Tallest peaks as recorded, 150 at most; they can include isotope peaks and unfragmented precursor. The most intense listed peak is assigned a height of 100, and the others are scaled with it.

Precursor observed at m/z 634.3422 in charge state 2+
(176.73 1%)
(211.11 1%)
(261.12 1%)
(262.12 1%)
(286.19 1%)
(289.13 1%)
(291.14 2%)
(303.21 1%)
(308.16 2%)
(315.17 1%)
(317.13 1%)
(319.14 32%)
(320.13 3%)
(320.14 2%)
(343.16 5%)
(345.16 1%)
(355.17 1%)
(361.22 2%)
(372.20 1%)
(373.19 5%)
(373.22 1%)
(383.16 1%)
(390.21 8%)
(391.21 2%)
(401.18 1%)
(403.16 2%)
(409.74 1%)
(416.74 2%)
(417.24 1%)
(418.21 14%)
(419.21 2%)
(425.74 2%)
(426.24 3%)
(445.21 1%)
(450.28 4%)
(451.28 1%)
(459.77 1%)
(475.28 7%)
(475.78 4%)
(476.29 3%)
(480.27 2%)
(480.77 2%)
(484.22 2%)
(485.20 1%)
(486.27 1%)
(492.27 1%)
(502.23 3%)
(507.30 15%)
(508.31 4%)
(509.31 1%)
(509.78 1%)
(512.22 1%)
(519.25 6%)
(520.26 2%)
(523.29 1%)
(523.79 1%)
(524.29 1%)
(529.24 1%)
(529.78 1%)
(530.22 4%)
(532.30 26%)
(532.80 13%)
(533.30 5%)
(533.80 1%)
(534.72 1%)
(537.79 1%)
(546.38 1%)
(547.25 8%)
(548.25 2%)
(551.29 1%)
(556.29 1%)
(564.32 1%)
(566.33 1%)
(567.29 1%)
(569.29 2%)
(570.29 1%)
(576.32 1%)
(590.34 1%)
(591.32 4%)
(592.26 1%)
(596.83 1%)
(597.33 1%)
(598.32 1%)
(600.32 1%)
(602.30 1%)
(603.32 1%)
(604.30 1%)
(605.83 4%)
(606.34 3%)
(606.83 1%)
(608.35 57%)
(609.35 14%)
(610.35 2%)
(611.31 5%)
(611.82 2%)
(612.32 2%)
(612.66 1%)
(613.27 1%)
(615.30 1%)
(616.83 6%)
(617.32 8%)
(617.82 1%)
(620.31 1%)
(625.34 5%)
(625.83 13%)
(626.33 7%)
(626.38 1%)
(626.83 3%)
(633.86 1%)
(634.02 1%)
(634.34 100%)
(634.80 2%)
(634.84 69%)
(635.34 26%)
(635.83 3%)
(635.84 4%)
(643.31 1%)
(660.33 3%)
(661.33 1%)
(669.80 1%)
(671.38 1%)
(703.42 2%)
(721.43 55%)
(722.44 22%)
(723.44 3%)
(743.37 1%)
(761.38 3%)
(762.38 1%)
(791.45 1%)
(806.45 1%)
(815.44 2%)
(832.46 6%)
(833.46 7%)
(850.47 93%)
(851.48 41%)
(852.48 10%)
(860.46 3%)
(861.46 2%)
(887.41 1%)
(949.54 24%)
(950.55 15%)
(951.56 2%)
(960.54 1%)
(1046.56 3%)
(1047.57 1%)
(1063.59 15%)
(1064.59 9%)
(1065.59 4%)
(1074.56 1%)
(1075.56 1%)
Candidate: GFNVEITGFKR
Confidence: 0.99
PTMs: none
Chemical formula: C58H90N16O16
Calculated monoisotopic mass: 1266.6721 Da
Matched intensity: 87%
Bond coverage: 9 of 10
Neutral mass: 1266.670 Da
Order not fixed by the main ion series: K10-R11
Peak labels: 634.34 (parent++) | 850.47 (y7) | 634.84 (parent++ isotope) | 608.35 (y5) | 721.43 (y6) | 851.48 (y7 isotope) | 319.14 (b3) | 532.30 (y9++) | 635.34 (parent++ 2nd isotope) | 949.54 (y8) | 722.44 (y6 isotope) | 950.55 (y8 isotope) | 507.30 (y4) | 1063.59 (y9) | 609.35 (y5 isotope) | 418.21 (b4) | 532.80 (y9++ isotope) | 625.83 (parent-NH3++) | 852.48 (y7 2nd isotope) | 1064.59 (y9 isotope) | 547.25 (b5) | 390.21 (a4) | 626.33 (parent-NH3++ isotope) | 833.46 (y7-NH3) | 475.28 (y8++) | 832.46 (y7-H2O) | 519.25 (a5) | 533.30 (y9++ 2nd isotope) | 625.34 (parent-H2O++) | 343.16 (internal-NVE) | 530.22 (b5-NH3) | 475.78 (y8++ isotope) | 450.28 (y3) | 508.31 (y4 isotope) | 591.32 (y5-NH3) | 635.84 (parent++ 3rd isotope) | 605.83 (y10++) | 1065.59 (y9 2nd isotope) | 723.44 (y6 2nd isotope) | 660.33 (b6) | 476.29 (y8++ 2nd isotope) | 1046.56 (y9-NH3) | 626.83 (parent-NH3++ 2nd isotope) | 761.38 (b7) | 606.34 (y10++ isotope) | 320.14 (b3 isotope) | 391.21 (a4 isotope) | 951.56 (y8 2nd isotope) | 520.26 (a5 isotope) | 416.74 (y7-H2O++) | 610.35 (y5 2nd isotope) | 425.74 (y7++) | 548.25 (b5 isotope) | 361.22 (y6++) | 291.14 (a3) | 419.21 (b4 isotope) | 703.42 (y6-H2O) | 743.37 (b7-H2O) | 523.79 (y9-NH3++) | 451.28 (y3 isotope) | 661.33 (b6 isotope) | 524.29 (y9-NH3++ isotope) | 590.34 (y5-H2O) | 401.18 (b4-NH3) | 523.29 (y9-H2O++) | 643.31 (b6-NH3) | 303.21 (y2) | 286.19 (y2-NH3) | 533.80 (y9++ 3rd isotope) | 596.83 (y10-H2O++) | 417.24 (y7-H2O++ isotope) | 529.24 (b5-H2O) | 509.31 (y4 2nd isotope) | 762.38 (b7 isotope)

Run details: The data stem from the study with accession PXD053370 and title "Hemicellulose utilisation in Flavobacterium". This sample is of Flavobacterium sp. F52 origin. The sample: strain: DSM2064 (UW101); material: whole cells; medium: minimal A medium with xyloglucan. Digestion: trypsin. The instrument in this experiment was Orbitrap Fusion.